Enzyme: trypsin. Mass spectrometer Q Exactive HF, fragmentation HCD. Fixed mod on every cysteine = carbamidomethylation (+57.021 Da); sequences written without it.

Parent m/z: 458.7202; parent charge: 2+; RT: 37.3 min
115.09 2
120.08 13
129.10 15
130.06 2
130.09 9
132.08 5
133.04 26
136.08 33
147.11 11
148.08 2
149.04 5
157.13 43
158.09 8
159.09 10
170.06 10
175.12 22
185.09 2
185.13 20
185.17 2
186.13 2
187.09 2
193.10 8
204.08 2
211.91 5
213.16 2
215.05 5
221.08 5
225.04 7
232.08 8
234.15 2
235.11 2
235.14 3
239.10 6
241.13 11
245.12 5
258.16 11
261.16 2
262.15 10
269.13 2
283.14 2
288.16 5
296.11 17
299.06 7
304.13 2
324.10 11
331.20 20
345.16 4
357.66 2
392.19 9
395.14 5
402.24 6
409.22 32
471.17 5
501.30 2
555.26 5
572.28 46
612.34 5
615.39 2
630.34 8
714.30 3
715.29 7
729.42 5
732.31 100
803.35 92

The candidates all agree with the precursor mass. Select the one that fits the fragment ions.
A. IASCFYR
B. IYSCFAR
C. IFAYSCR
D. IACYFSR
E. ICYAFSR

IACYFSR (D). Ion matches (b and y): 4 for A, 2 for B, 3 for C, 8 for D and 4 for E.

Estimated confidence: high
Explained peaks: y5 (732.31); y6 (803.35); y4 (572.28); a2 (157.13); immonium Y (136.08); y3 (409.22); immonium C(cam) (133.04); y1 (175.12); b2 (185.13); int(CY-CO) (296.11); immonium F (120.08); int(CY) (324.10); y2 (262.15); y3-NH3 (392.19); y1-NH3 (158.09); int(AC) (232.08); y5-NH3 (715.29); y2-NH3 (245.12); int(CYF) (471.17); y4-NH3 (555.26); int(ACY) (395.14); b3 (345.16); y5-H2O (714.30); y5-H2O(2+) (357.66); int(AC-CO) (204.08); int(FS) (235.11)